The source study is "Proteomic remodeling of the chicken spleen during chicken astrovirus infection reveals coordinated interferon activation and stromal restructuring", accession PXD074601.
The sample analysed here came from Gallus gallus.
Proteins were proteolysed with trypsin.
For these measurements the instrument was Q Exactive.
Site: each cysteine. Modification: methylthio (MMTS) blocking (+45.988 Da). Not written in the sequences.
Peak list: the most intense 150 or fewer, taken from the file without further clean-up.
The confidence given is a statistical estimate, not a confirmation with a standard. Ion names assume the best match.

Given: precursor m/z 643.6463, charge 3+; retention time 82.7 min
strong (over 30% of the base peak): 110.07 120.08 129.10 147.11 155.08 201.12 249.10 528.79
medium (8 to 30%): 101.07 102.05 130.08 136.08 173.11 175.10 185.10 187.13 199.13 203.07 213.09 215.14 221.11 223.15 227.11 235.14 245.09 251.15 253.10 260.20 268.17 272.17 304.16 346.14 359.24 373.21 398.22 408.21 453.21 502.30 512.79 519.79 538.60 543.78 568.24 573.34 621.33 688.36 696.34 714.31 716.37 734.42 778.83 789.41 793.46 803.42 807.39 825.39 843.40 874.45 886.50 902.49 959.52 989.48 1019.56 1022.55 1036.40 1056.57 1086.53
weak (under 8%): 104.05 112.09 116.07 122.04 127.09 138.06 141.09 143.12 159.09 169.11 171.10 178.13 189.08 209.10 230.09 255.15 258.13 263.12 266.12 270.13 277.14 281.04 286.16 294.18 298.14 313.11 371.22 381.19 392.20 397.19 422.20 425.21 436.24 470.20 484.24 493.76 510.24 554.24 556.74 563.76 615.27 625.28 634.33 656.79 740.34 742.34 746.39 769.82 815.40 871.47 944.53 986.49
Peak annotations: 110.07 Imm-H | 120.08 Imm-F | 147.11 y1 | 203.07 b2 | 260.20 y2 | 298.14 b3-H2O | 381.19 internal HDK | 422.20 b7²⁺ | 453.21 b4 | 538.60 y14³⁺ | 543.78 y10²⁺ | 563.76 b10²⁺ | 568.24 b5 | 656.79 b12²⁺ | 696.34 b6 | 714.31 b13²⁺ | 746.39 y6 | 769.82 b14-H2O²⁺ | 778.83 b14²⁺ | 803.42 y7 | 807.39 y14²⁺ | 825.39 b7-H2O | 843.40 b7 | 874.45 y8 | 989.48 y9 | 1086.53 y10
Interpretation: DSLHDKFPDAGEDELLK (almost certain)
PTMs: none
Monoisotopic mass: 1927.9163 Da
Mass error: +0.4 ppm
Backbone bonds with an ion: 15 of 16
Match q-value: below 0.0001
Order not shown by the fragments: D1-S2